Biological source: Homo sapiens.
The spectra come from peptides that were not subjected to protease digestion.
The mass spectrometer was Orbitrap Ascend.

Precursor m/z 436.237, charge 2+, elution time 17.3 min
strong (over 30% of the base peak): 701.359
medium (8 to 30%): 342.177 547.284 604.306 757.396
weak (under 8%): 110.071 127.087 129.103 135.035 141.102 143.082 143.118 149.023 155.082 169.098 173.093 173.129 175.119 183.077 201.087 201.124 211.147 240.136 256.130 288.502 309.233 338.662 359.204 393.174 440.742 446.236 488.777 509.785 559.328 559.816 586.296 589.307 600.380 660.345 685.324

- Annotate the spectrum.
  y(1) = 175.119; y(3) = 359.204; y(4) = 446.236; y(5) = 547.284; y(6) = 604.306; y(7) = 701.359; y(3)-NH3 = 342.177; y(6)-H2O = 586.296; a(2) = 143.118; PG-CO internal = 127.087; PG internal = 155.082; PGT internal = 256.130

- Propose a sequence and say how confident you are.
  AVPGTSSPR
P(correct): 0.99

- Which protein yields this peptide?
  Protein DDI1 homolog 2 (DDI2, Q5TDH0), residues 100 to 108.

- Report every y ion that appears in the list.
  y1, y3, y4, y5, y6 and y7.

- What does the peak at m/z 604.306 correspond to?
  The annotation at m/z 604.306 is y(6), which stands for the last 6 residues (GTSSPR), charge 1+.